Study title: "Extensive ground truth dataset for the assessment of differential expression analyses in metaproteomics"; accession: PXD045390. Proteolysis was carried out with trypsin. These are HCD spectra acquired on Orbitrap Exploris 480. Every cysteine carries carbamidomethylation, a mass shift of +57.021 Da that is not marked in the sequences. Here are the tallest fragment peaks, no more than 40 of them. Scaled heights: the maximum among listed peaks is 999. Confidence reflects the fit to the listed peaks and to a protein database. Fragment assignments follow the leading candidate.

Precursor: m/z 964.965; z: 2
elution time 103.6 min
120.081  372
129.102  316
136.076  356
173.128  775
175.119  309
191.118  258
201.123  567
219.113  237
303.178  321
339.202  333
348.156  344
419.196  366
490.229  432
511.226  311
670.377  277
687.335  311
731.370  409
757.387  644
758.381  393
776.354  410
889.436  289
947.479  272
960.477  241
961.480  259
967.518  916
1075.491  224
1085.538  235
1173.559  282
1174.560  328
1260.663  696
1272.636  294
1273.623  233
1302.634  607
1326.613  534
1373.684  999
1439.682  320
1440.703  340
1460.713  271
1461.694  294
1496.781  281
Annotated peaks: [(175.119, "y1 +R"), (303.178, "y2 +Q"), (757.387, "y6"), (967.518, "y8 +PL"), (1326.613, "y11 +DDE"), (1439.682, "y12 +I"), (219.113, "b2 +AF"), (348.156, "b3 +E"), (419.196, "b4 +A"), (490.229, "b5 +A"), (191.118, "a2"), (120.081, "imm F")]
Top hit: AFEAAIDDEPLPEIDQR
Estimated confidence: confident, 99%
Chemical formula: C84H129N21O31; Calculated monoisotopic mass: 1927.9163 Da; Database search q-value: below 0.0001; Neutral mass: 1927.915 Da; Residues the ladder does not order: A1-F2, D7-E9, P10-L11, P12-D15